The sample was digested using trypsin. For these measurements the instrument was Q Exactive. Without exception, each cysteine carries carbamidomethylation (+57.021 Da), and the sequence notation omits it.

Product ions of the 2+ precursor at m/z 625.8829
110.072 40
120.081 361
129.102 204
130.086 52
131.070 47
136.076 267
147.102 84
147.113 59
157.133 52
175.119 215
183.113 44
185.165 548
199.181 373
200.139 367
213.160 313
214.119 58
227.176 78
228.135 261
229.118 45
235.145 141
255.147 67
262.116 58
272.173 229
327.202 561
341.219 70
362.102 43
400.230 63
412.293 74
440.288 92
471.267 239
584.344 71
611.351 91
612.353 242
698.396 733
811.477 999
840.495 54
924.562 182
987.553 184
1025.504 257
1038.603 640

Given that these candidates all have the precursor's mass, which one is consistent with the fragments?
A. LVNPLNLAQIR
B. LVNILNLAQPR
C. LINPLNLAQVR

B.

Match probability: 0.99
Peak assignments: {"175.119": "y1", "272.173": "y2", "400.230": "y3", "471.267": "y4", "698.396": "y6", "811.477": "y7", "924.562": "y8", "1038.603": "y9", "213.160": "b2", "327.202": "b3", "440.288": "b4", "255.147": "y2-NH3", "185.165": "a2", "412.293": "a4", "199.181": "internal-IL-CO", "200.139": "internal-NI-CO", "214.119": "internal-VN", "227.176": "internal-IL", "228.135": "internal-NI", "341.219": "internal-NIL"}